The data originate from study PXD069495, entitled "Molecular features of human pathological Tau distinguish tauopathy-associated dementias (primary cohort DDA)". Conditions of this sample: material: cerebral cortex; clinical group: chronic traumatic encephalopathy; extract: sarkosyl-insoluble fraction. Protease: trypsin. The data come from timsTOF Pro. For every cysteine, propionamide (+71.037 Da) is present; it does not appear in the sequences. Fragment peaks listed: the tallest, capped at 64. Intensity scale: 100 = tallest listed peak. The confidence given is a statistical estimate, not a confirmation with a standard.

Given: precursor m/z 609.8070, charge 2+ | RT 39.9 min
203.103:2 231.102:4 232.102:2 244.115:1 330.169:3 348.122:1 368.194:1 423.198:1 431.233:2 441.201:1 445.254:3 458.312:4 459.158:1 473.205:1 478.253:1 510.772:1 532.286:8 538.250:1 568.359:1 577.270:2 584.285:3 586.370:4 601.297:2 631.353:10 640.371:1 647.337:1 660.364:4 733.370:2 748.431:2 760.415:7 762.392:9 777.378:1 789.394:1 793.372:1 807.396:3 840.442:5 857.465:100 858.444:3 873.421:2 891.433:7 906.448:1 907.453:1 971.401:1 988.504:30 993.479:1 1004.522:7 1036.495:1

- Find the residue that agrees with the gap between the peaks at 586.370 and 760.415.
  With a residue mass of 174.046, cysteine (C) with propionamide matches the gap of 174.045.

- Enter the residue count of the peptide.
  10 residues in total.

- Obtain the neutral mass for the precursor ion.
  It is 1217.599 Da, since (m/z − 1.00728) × 2 gives that value.

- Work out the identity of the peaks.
  y4 (458.312); y5 (586.370); y6 (760.415); y7 (857.465); y8 (988.504); b2 (231.102); y7-NH3 (840.442); a2 (203.103); precursor-NH3^2 (601.297); int. PCQAL (584.285)

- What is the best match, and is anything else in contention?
  TEMPCQALVR (high, 99%)
Probable second peptide in the scan: SELEMVSGNVR (2+), giving b3 (330.169); y4 (445.254); y5 (532.286); y6 (631.353); y7 (762.392); y8 (891.433); y9 (1004.522)